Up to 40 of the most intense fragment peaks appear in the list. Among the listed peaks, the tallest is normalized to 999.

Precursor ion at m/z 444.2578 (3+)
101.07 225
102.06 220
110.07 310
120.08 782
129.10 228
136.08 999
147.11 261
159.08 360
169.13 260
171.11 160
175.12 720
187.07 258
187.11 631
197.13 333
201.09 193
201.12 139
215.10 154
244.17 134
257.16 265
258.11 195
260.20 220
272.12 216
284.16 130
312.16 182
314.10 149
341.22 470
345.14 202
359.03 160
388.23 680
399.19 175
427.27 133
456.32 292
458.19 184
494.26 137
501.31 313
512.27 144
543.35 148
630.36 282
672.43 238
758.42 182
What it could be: {"IPVDSIYSPVLK": "high"}
PTMs: none
Calculated monoisotopic mass: 1329.7544 Da
Bonds covered: 5 of 11
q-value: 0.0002
Source protein: DNA-directed RNA polymerase subunit alpha (rpoA, A0ABY3Z5Y0)
Protein positions: 162-173
Protein's organism: Streptomyces rimosus
Precursor neutral mass: 1329.752 Da
Stretches of unproven order: I1-S5, I6-Y7, P9-V10
Assignments: 129.10: y1-H2O | 136.08: imm Y | 147.11: y1 | 260.20: y2 | 456.32: y4 | 494.26: b5-H2O | 512.27: b5 | 543.35: y5

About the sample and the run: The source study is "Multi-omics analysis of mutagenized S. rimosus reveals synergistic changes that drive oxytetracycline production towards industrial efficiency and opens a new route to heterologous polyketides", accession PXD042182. Organism: Streptomyces rimosus subsp. rimosus. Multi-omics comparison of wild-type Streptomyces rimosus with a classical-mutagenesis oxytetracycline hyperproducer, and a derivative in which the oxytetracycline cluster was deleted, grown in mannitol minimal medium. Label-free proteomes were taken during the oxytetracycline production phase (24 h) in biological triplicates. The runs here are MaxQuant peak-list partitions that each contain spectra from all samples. Conditions of this sample: material: cells. Proteolysis: trypsin. Mass spectrometer: Q Exactive HF. Where isotope peaks gave a fragment's charge, it was converted to its singly charged m/z.